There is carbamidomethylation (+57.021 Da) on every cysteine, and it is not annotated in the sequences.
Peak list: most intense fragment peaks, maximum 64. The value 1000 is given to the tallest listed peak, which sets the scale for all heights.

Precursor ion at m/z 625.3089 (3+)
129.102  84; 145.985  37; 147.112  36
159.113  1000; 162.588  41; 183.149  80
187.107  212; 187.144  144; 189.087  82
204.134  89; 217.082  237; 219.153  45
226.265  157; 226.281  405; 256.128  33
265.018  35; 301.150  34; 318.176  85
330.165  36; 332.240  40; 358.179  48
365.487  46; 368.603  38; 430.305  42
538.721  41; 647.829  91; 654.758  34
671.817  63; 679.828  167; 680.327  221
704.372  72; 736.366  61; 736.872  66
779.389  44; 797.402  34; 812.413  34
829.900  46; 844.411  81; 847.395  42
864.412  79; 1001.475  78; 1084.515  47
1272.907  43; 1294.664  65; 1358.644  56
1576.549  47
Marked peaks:
y1 147.112
y2 204.134
y3 318.176
y6 736.366
y7 864.412
y8 1001.475
y11 1358.644
y11^2+ 679.828
y14^2+ 844.411
b2 187.107
y1-H2O 129.102
y3-NH3 301.150
y7-NH3 847.395
y9-CH4SO 1084.515
y11-CH4SO^2+ 647.829
y14-CH4SO^2+ 812.413
b3-H2O 256.128
a2 159.113
internal SE-CO 189.087
internal SE 217.082
internal SEL 330.165
internal PIM(ox) 358.179
y11^2+ M+1 680.327
Peptide call: SVSELPIM(ox)HQDW(kyn)LNGK - 80%

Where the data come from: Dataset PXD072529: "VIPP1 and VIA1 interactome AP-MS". Organisms in this study: Synechocystis sp. PCC 6803 and Chlamydomonas reinhardtii. Recorded for this sample: extract: co-immunoprecipitation eluate, in-gel trypsin digest. Cleaved with trypsin. How were the ions fragmented? By HCD.